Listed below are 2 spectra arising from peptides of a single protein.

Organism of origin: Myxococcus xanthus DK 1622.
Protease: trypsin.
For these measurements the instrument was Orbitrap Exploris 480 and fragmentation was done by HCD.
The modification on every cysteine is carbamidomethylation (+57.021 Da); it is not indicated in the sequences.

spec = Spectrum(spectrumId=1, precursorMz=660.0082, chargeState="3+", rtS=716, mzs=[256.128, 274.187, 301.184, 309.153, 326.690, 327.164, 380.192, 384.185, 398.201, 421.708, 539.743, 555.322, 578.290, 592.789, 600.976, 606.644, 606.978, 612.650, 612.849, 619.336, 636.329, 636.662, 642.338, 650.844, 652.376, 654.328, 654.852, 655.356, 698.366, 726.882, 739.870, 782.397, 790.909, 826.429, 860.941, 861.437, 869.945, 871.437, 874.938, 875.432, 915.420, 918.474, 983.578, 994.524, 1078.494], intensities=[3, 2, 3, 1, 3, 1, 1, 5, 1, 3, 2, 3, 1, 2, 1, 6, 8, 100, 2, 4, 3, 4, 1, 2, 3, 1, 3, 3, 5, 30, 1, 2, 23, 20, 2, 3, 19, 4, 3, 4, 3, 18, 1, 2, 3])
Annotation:
- 555.32: y5
- 652.38: y6
- 326.69: y6(2+)
- 826.43: y8
- 994.52: y10
- 619.34: y12(2+)
- 654.85: y13(2+)
- 698.37: y14(2+)
- 726.88: y15(2+)
- 790.91: y16(2+)
- 869.95: y18(2+)
- 918.47: y19(2+)
- 612.65: y19(3+)
- 636.33: y20(3+)
- 327.16: b4
- 398.20: b5
- 782.40: y16-NH3(2+)
- 860.94: y18-H2O(2+)
- 861.44: y18-NH3(2+)
- 309.15: b4-H2O
- 380.19: b5-H2O
- 654.33: p-NH3(3+)
- 256.13: APS internal
- 384.19: PSAQ internal
- 636.66: y20(3+) isotope
- 655.36: y13(2+) isotope
Call: AAPSAQGSASRPASSPPVPSR
Assignment confidence: very high, 99%

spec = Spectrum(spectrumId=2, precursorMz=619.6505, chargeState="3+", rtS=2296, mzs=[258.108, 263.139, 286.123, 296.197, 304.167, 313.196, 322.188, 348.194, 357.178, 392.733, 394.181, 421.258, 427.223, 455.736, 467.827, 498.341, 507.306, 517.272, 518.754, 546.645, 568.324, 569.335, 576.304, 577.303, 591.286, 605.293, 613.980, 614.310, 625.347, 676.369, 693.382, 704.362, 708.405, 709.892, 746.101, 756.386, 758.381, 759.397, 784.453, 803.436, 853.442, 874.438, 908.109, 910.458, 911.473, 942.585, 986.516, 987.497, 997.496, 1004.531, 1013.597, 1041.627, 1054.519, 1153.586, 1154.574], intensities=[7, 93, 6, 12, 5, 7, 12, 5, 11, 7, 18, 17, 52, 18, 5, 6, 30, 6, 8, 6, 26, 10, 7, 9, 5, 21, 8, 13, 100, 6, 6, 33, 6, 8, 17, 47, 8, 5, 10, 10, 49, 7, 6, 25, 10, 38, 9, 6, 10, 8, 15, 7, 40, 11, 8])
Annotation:
- 322.19: y2
- 421.26: y3
- 568.32: y4
- 625.35: y5
- 756.39: y6
- 853.44: y7
- 427.22: y7(2+)
- 910.46: y8
- 455.74: y8(2+)
- 997.50: y9
- 1054.52: y10
- 1153.59: y11
- 577.30: y11(2+)
- 348.19: b3
- 605.29: b5
- 704.36: b6
- 803.44: b7
- 518.75: y10-H2O(2+)
- 676.37: a6
- 613.98: p-NH3(3+)
- 258.11: QE internal
- 286.12: GPM internal
- 304.17: GFV internal
- 357.18: QEV internal
- 614.31: p-NH3(3+) isotope
Call: YAIQEVVGSGPMGFVFR
Assignment confidence: very high, 99%

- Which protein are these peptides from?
  Protein kinase domain protein (MXAN_2077, Q1DAL7).

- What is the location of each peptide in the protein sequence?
  YAIQEVVGSGPMGFVFR (55-71), AAPSAQGSASRPASSPPVPSR (421-441).

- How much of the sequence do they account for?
  Coverage 5% (38/842 residues).